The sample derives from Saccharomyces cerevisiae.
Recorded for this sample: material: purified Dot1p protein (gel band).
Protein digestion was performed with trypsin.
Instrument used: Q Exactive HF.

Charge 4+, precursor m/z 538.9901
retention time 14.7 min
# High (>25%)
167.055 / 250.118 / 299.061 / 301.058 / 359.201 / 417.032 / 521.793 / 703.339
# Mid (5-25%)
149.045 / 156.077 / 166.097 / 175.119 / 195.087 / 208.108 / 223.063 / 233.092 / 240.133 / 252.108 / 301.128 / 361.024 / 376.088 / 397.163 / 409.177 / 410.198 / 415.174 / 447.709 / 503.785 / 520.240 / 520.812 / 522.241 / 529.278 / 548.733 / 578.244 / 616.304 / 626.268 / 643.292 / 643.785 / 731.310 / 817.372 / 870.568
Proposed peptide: NYHQTSHHGHHNSSTSGHK - probable
Modified residues: none
Share of listed intensity explained: 23%
Backbone bonds with an ion: 7 of 18
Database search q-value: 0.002
Protein: PAB1-binding protein 1 (PBP1, P53297)
Protein's organism: Saccharomyces cerevisiae
Order not fixed by the main ion series: N1-H3, Q4-S6, H8-H11, T15-K19
Interpreted peaks: y5 529.278, y6 616.304, y7 703.339, y8 817.372, y12++ 643.292, b3 415.174, b6 731.310, b3-H2O 397.163, b5-H2O 626.268, a2 250.118